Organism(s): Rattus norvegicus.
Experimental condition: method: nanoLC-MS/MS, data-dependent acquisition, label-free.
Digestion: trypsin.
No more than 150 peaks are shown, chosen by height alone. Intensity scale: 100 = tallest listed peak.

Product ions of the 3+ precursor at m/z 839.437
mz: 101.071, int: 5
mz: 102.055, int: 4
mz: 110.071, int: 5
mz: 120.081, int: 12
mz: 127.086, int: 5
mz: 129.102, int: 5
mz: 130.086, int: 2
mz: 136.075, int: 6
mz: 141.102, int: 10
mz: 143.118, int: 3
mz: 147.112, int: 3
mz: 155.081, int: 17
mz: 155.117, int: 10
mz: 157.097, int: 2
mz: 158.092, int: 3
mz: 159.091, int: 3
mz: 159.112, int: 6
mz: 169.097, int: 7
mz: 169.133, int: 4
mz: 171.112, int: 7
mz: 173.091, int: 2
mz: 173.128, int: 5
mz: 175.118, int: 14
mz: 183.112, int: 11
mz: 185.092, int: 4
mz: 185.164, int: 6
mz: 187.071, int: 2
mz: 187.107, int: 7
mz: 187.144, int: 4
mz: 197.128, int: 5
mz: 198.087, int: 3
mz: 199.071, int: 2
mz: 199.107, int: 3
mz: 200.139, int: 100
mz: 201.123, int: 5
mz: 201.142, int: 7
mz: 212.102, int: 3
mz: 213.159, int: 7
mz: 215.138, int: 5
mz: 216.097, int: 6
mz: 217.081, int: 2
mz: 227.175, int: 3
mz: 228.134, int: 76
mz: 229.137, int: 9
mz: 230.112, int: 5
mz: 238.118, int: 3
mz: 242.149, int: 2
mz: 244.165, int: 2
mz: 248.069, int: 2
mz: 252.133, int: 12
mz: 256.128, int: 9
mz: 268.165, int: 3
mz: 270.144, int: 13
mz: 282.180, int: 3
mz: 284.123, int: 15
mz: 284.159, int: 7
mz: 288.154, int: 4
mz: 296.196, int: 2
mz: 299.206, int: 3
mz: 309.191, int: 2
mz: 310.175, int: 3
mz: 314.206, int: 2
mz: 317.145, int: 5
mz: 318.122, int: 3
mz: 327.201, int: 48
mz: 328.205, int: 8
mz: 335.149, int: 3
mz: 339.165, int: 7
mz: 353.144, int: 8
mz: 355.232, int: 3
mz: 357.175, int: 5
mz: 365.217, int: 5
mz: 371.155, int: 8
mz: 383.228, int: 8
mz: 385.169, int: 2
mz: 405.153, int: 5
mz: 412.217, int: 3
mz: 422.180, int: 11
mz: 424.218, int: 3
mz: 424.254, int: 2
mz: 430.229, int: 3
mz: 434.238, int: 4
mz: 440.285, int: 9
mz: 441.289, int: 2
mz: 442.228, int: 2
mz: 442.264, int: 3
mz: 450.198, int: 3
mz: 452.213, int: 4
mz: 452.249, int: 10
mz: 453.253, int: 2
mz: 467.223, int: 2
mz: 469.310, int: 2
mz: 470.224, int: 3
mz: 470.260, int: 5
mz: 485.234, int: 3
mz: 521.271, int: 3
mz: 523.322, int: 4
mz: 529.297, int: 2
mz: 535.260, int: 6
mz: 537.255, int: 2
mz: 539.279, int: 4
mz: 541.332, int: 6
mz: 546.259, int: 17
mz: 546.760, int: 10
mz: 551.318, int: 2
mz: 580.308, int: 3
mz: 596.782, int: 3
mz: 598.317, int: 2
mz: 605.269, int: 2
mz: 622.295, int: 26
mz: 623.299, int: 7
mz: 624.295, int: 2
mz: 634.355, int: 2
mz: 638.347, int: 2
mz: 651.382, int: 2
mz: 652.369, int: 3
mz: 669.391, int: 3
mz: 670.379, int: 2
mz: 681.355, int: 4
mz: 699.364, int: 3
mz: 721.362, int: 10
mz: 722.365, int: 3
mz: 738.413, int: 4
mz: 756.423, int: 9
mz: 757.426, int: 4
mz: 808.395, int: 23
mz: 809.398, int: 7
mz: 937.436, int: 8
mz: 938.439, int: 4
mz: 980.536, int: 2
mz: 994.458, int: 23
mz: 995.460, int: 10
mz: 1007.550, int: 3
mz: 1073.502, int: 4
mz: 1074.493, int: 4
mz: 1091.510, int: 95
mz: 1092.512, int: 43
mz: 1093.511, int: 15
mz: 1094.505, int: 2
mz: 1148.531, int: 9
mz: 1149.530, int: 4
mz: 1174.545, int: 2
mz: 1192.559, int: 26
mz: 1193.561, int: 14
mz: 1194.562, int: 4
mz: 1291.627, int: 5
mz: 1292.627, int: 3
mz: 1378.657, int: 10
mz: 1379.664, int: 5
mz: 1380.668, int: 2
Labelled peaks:
175.12	y1 +R
335.15	y2 +C[+57.0215]
422.18	y3 +S
535.26	y4 +L
622.30	y5 +S
721.36	y6 +V
808.40	y7 +S
937.44	y8 +E
994.46	y9 +G
1091.51	y10 +P
546.26	y10^2+
1192.56	y11 +T
596.78	y11^2+
1291.63	y12 +V
1378.66	y13 +S
228.13	b2 +NI
327.20	b3 +V
440.29	b4 +L
541.33	b5 +T
669.39	b6 +Q
756.42	b7 +S
158.09	y1-17
318.12	y2-17
405.15	y3-17
605.27	y5-17
1073.50	y10-18
537.26	y10-18^2+
1174.55	y11-18
309.19	b3-18
310.18	b3-17
523.32	b5-18
651.38	b6-18
652.37	b6-17
738.41	b7-18
1007.55	b10-18
200.14	a2
299.21	a3
127.09	int PG-28
141.10	int PA-28
155.08	int PG
157.10	int SP-28
159.11	int SV-28
169.10	int PA
171.11	int TP-28
173.09	int AT
173.13	int LS-28
183.11	int LS-18
185.09	int SP
185.16	int IV-28
187.07	int GE
187.11	int SV
187.14	int LT-28
197.13	int LT-18
198.09	int QS-18
199.07	int ES-18
199.11	int TP
201.12	int LS
212.10	int TQ-18
213.16	int IV
215.14	int LT
216.10	int QS
217.08	int ES
230.11	int TQ
238.12	int SPA-18
248.07	int SC[+57.0215]
252.13	int PAT-18
256.13	int SPA
270.14	int PAT
284.12	int PGE
288.15	int SVT
296.20	int VLT-18
314.21	int VLT
317.15	int TQS
357.18	int SPAT
371.16	int PGES
383.23	int PATL
385.17	int TPGE
430.23	int LTQS
442.26	int VLTQ
470.22	int PGESV
470.26	int PATLS
101.07	immonium Q
102.06	immonium E
201.14	a2 iso1
229.14	b2 iso1
328.21	b3 iso1
441.29	b4 iso1
546.76	y10^2+ iso1
623.30	y5 iso1
722.37	y6 iso1
757.43	b7 iso1
809.40	y7 iso1
938.44	y8 iso1
995.46	y9 iso1
1092.51	y10 iso1
1093.51	y10 iso2
1094.51	y10 iso3
1193.56	y11 iso1
1194.56	y11 iso2
1292.63	y12 iso1
1379.66	y13 iso1
1380.67	y13 iso2
Call: NIVLTQSPATLSVTPGESVSLSC[+57.0215]R
Confidence: near certain, 99%
Could also be: none in contention
Modifications: carbamidomethylation on C23; Theoretical neutral mass: 2515.2952 Da; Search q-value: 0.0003; From protein: Immunoglobulin kappa chain variable 5-45 like 1 (Igkv5-45l1, A0A8I5ZJM6); Location: 21-44; Measured neutral mass: 2515.289 Da; Cleavage: one end was not made by the enzyme